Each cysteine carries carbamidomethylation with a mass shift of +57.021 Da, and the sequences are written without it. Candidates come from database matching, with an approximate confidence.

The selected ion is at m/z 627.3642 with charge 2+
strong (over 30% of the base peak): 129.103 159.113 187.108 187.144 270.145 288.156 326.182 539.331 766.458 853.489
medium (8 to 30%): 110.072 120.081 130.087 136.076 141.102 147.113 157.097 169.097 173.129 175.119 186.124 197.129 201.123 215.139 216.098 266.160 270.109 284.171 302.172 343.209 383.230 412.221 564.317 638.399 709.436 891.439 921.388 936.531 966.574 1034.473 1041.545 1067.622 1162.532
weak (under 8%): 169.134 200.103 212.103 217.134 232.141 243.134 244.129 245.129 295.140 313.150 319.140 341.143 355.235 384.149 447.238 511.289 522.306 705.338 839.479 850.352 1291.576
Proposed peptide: SVTLSGAVPVPAR, high, 99%
Explained intensity: 64%
Bond coverage: 9 of 12
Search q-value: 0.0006
Precursor neutral mass: 1252.714 Da
Residues whose order the peaks leave open: S1-V2, P9-V10, P11-A12
Explained peaks: 159.11 a_2 | 169.10 b_2-H2O | 169.13 VP-CO internal | 173.13 VT-CO internal | 175.12 y_1 | 187.11 b_2 | 187.14 TL-CO internal | 197.13 VP internal | 201.12 VT internal | 215.14 TL internal | 216.10 SGA internal | 270.15 b_3-H2O | 288.16 b_3 | 302.17 TLS internal | 326.18 y_3-NH3 | 343.21 y_3 | 383.23 b_4-H2O | 522.31 y_5-NH3 | 539.33 y_5 | 638.40 y_6 | 709.44 y_7 | 766.46 y_8 | 853.49 y_9 | 966.57 y_10 | 1067.62 y_11

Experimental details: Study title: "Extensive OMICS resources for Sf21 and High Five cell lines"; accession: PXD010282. Species listed for the study: Spodoptera frugiperda and Trichoplusia ni. Experimental condition: strain: Sf21; material: cells; extract: tryptic peptides, high pH reversed-phase prefractionated; method: MaxQuant Andromeda peak list, HCD FTMS. The enzyme used for digestion was trypsin. Where isotope peaks gave a fragment's charge, it was converted to its singly charged m/z.